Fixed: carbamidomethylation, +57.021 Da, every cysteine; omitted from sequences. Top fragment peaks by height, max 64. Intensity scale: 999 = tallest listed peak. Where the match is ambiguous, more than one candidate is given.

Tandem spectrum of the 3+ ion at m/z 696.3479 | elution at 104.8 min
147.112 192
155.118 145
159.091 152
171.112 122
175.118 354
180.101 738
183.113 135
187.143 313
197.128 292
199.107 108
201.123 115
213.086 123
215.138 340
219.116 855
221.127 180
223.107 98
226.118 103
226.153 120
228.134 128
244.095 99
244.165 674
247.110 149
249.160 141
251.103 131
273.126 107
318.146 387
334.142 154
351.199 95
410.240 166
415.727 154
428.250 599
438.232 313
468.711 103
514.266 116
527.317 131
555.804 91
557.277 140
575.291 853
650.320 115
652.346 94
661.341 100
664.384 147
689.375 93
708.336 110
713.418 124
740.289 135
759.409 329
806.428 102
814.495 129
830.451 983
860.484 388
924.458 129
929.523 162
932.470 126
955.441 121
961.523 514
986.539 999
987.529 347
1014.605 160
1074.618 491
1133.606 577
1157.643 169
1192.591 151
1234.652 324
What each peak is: 147.11 is y(1), 351.20 is y(3), 438.23 is y(4), 575.29 is y(5), 759.41 is y(7), 830.45 is y(8), 415.73 is y(8) 2+, 929.52 is y(9), 986.54 is y(10), 1133.61 is y(11), 1234.65 is y(12), 247.11 is b(2), 334.14 is b(3), 740.29 is b(6), 557.28 is y(5)-H2O, 183.11 is b(2)-CH4SO, 219.12 is a(2), 228.13 is int. GVA
Leading candidate: M[+15.9949]VSYENLTFGVAAIHSGFK (confidence 0.99)
Calculated monoisotopic mass: 2086.0194 Da
Error: +1.2 ppm
Explained intensity: 41%
Bonds covered: 13 of 18
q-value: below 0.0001
Order taken from the database: M1-V2, Y4-N6, A13-I14, G17-F18

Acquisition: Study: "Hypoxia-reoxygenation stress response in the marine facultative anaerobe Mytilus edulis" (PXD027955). The sample derives from Mytilus edulis. Recorded for this sample: material: digestive gland mitochondria; extract: phosphoprotein enrichment; treatment: hypoxia-reoxygenation (10 min anoxia, 15 min reoxygenation). Cleaved with trypsin. Mass spectrometer used: Q Exactive.